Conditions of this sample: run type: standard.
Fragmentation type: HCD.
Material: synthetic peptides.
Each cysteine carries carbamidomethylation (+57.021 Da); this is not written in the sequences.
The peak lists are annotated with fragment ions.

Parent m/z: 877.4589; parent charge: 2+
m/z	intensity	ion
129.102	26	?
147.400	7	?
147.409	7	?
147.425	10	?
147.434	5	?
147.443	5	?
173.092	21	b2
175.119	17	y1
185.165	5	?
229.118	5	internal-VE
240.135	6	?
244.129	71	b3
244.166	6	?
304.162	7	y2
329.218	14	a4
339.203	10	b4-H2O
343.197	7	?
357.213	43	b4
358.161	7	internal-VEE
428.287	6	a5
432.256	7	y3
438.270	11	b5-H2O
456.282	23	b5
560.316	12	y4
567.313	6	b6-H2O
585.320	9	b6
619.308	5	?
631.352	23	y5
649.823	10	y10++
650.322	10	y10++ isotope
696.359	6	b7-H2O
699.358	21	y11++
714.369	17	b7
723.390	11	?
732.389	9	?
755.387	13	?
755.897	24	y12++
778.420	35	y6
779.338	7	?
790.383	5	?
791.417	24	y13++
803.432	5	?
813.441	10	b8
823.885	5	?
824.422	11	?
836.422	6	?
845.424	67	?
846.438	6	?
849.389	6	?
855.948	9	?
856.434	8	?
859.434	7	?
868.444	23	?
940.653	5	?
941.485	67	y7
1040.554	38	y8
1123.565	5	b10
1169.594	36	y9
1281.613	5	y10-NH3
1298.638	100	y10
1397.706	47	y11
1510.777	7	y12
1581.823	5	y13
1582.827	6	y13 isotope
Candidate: TAALVEEVYFAQKER
How sure: 0.99
Mods: none; Formula: C79H124N20O25; Calculated mass: 1752.9046 Da; Precursor error: -0.8 ppm; Cleavages seen: 13 of 14; Precursor neutral mass: 1752.903 Da